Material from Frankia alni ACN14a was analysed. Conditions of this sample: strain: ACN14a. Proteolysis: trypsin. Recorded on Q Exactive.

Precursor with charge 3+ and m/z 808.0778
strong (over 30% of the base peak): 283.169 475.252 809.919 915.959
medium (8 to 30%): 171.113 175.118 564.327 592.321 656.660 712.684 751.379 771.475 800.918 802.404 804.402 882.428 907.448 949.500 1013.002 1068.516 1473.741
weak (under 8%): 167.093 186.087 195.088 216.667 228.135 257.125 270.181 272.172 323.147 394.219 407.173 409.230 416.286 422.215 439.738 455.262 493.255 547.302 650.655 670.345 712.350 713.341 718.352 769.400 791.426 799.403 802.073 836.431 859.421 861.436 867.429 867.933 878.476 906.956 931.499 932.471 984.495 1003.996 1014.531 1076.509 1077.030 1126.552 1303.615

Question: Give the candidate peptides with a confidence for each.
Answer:
#1 AVVQGHPDPLSGTVDAPTDRHPR | almost certain, 99%

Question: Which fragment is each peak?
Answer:
167.09,int GH-CO
171.11,b2
175.12,y1
186.09,int QG
195.09,int GH
228.14,int VQ
270.18,b3
272.17,y2
283.17,y4^2+
323.15,int QGH
409.23,y3
422.22,int VQGH
439.74,y7^2+
455.26,b5
475.25,y8^2+
564.33,a6
592.32,b6
718.35,y20^3+
751.38,y21^3+
800.92,y15-H2O^2+
802.07,precursor-H2O^3+
802.40,precursor-NH3^3+
804.40,b8
809.92,y15^2+
861.44,y7-NH3
867.43,y16^2+
867.93,y16^2+ iso1
906.96,y17-H2O^2+
907.45,y17-NH3^2+
915.96,y17^2+
931.50,y8-H2O
932.47,y8-NH3
949.50,y8
984.50,y18^2+
1004.00,y19-H2O^2+
1013.00,y19^2+
1014.53,b10
1068.52,y20-NH3^2+
1077.03,y20^2+
1126.55,y21^2+
1473.74,b15